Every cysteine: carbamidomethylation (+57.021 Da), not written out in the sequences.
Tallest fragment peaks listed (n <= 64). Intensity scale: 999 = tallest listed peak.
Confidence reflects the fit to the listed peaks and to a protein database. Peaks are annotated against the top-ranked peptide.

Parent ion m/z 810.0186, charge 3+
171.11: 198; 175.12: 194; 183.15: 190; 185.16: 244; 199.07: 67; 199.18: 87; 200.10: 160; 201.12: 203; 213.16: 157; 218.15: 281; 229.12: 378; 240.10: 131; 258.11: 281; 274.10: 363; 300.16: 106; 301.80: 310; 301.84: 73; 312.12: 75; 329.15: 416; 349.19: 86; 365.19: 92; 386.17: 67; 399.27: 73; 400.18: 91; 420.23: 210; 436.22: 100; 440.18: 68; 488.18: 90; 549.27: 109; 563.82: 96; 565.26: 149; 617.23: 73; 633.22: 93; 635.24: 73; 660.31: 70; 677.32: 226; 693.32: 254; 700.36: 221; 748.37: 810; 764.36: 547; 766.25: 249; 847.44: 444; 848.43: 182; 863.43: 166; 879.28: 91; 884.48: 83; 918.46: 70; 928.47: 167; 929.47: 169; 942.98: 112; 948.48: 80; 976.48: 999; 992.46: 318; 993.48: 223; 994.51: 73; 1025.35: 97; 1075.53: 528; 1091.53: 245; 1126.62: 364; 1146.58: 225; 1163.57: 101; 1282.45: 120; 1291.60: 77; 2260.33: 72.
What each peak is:
mz,ion
218.15,y2
349.19,y3
420.23,y4
549.27,y5
677.32,y6
748.37,y7
847.44,y8
976.48,y9
1075.53,y10
1146.58,y11
274.10,b3
1025.35,b9
1282.45,b11
201.12,y2-NH3
660.31,y6-NH3
488.18,b5-H2O
617.23,b6-H2O
879.28,b8-H2O
300.16,internal EAV
329.15,internal QEA
386.17,internal QQE
400.18,internal AQEA
Best hit: SADMTEDM[Oxidation]QQEAVEVAQEAMAK
Match probability: 70%
Could also be: SADM[Oxidation]TEDMQQEAVEVAQEAMAK 30%
The site of the modification is ambiguous.
Taxon: Sordaria macrospora
Precursor neutral mass: 2427.034 Da

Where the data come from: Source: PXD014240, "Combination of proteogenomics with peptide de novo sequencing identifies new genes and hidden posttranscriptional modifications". Sample species: Sordaria macrospora. Peptides were generated by digestion with trypsin.